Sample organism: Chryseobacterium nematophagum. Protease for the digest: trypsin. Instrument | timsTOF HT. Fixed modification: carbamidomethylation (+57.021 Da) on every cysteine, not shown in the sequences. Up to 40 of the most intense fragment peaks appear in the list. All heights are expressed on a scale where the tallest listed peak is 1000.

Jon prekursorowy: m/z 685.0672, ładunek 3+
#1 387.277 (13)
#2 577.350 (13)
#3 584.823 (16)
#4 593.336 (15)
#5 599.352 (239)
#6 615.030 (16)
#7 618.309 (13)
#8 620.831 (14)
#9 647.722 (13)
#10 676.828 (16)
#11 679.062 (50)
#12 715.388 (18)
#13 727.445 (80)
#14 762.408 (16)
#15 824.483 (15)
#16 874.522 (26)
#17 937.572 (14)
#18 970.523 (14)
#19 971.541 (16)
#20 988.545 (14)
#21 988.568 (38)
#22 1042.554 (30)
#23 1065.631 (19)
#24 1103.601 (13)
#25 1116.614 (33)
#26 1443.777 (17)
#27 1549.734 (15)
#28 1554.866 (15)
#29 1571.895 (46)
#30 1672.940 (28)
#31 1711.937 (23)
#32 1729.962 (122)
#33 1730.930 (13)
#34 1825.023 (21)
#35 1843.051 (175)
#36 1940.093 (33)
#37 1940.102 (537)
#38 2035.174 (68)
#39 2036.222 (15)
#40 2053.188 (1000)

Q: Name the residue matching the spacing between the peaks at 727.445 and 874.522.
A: The two peaks differ by 147.077; this matches phenylalanine (F), residue mass 147.068.

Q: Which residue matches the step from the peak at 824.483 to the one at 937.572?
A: With a residue mass of 113.084, leucine or isoleucine (L/I) matches the gap of 113.089.

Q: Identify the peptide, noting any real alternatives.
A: LPIGTKDVLQNFKPDVIR
Conf.: near certain, 99%

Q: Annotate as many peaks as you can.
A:
| m/z | ion |
|---|---|
| 387.28 | y3 |
| 599.35 | y5 |
| 727.45 | y6 |
| 874.52 | y7 |
| 988.57 | y8 |
| 1116.61 | y9 |
| 1443.78 | y12 |
| 1571.90 | y13 |
| 1672.94 | y14 |
| 1729.96 | y15 |
| 1843.05 | y16 |
| 1940.09 | y17 |
| 824.48 | b8 |
| 937.57 | b9 |
| 1065.63 | b10 |
| 971.54 | y8-NH3 |
| 1554.87 | y13-NH3 |
| 1711.94 | y15-H2O |
| 1825.02 | y16-H2O |
| 679.06 | precursor-H2O^3+ |
| 2053.19 | precursor |